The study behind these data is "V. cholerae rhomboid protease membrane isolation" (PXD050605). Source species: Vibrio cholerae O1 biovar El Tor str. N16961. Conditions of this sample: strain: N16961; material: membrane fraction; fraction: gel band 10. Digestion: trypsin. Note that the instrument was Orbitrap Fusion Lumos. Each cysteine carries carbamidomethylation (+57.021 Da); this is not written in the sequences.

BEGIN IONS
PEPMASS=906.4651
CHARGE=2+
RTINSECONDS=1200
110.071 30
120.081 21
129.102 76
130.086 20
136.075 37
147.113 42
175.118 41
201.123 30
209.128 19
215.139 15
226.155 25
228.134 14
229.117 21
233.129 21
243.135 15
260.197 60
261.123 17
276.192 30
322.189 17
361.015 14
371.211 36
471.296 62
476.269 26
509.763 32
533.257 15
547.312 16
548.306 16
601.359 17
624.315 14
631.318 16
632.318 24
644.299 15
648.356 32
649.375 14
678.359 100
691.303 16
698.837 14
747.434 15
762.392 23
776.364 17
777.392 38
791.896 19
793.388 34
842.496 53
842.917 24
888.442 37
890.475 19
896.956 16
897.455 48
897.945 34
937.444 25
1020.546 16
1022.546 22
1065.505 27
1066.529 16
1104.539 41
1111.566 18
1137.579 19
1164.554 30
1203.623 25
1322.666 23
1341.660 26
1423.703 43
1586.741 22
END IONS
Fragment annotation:
147.113,y1 +K
260.197,y2 +L
476.269,y4 +SE
547.312,y5 +A
648.356,y6 +T
747.434,y7 +V
1022.546,y9 +FQ
1137.579,y10 +D
1322.666,y12 +AN
1586.741,y14 +YT
226.155,b2 +KP
937.444,b8
1065.505,b9 +Q
533.257,b9^2
1164.554,b10 +V
1423.703,b13 +TAS
129.102,y1-H2O
130.086,y1-NH3
631.318,y6-NH3
209.128,b2-NH3
371.211,b3-H2O
624.315,b11-H2O^2
897.455,prec-H2O^2
897.945,prec-NH3^2
120.081,imm. F
136.075,imm. Y
Proposed peptides: {"KPYTANDFQVTASELK": 0.99}
Modifications: none
Chemical formula: C81H126N20O27
Monoisotopic mass: 1810.9101 Da
Explained intensity: 43%
Bond coverage: 12 of 15
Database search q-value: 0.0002
Measured neutral mass: 1810.916 Da
Order not shown by the fragments: K1-P2, Y3-T4, A5-N6